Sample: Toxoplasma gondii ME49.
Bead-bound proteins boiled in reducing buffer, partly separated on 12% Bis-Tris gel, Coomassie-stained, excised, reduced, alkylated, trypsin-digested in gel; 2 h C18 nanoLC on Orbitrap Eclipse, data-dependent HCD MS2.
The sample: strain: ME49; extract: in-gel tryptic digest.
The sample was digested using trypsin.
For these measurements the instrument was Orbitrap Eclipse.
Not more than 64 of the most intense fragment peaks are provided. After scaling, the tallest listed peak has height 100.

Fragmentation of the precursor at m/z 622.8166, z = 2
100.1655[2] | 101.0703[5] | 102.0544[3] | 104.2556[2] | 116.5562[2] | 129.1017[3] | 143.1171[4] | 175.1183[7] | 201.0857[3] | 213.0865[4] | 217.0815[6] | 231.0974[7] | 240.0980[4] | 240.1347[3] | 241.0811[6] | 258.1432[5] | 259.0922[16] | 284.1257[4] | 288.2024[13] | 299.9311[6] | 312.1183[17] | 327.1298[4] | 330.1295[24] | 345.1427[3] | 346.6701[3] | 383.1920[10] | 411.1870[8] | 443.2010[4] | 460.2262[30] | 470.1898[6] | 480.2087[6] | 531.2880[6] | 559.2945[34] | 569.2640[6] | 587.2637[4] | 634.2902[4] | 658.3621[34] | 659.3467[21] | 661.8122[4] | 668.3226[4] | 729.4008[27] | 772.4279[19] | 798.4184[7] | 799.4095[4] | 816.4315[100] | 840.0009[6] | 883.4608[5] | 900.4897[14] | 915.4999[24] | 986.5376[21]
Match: EEAVSAVVGNGGR
Confidence in the match: very strong
Modifications: none; Chemical formula: C50H85N17O20; Intensity explained: 70%; Precursor neutral mass: 1243.619 Da; Stretches of unproven order: G9-G12
Interpreted peaks: 175.12: y1 +R | 460.23: y5 | 559.29: y6 +V | 658.36: y7 +V | 729.40: y8 +A | 816.43: y9 +S | 915.50: y10 +V | 986.54: y11 +A | 259.09: b2 +EE | 330.13: b3 +A | 587.26: b6 +VSA | 443.20: y5-NH3 | 798.42: y9-H2O | 799.41: y9-NH3 | 241.08: b2-H2O | 312.12: b3-H2O | 411.19: b4-H2O | 668.32: b7-H2O | 102.05: a1 | 231.10: a2 | 201.09: internal EA | 240.13: internal AVS-H2O | 258.14: internal AVS